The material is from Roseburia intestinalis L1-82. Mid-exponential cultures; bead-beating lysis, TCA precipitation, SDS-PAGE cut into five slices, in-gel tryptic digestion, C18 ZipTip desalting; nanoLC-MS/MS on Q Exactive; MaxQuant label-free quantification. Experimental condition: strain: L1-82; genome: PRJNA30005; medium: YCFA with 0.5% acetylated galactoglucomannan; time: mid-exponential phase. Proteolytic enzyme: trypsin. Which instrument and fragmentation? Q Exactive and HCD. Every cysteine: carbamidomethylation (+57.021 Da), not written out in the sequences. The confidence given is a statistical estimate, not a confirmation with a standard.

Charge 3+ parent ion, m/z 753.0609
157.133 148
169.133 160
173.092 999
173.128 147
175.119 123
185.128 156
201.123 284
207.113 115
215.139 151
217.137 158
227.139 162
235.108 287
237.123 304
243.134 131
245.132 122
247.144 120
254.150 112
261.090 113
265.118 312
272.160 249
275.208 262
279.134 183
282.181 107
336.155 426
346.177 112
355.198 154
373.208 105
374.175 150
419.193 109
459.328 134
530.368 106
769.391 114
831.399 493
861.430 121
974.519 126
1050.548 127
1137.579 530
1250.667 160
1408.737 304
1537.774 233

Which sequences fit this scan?
TAVTYAIEGTISDEEFAAIKK, very high

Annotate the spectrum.
275.208 y2, 459.328 y4, 530.368 y5, 1050.548 y9, 1137.579 y10, 1250.667 y11, 1408.737 y13, 1537.774 y14, 769.391 y14++, 173.092 b2, 272.160 b3, 373.208 b4, 254.150 b3-H2O, 355.198 b4-H2O, 157.133 int(AI-CO), 173.128 int(VT-CO), 185.128 int(AI), 201.123 int(VT), 207.113 int(YA-CO), 215.139 int(TI), 235.108 int(YA), 237.123 int(TY-CO), 243.134 int(IE), 265.118 int(TY), 336.155 int(TYA), 419.193 int(EFAA)

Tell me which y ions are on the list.
y2, y4, y5, y9, y10, y11, y13 and y14.

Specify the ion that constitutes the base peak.
The peak at m/z 173.092 is the ion b2, which here means the first 2 residues (TA), charge 1+.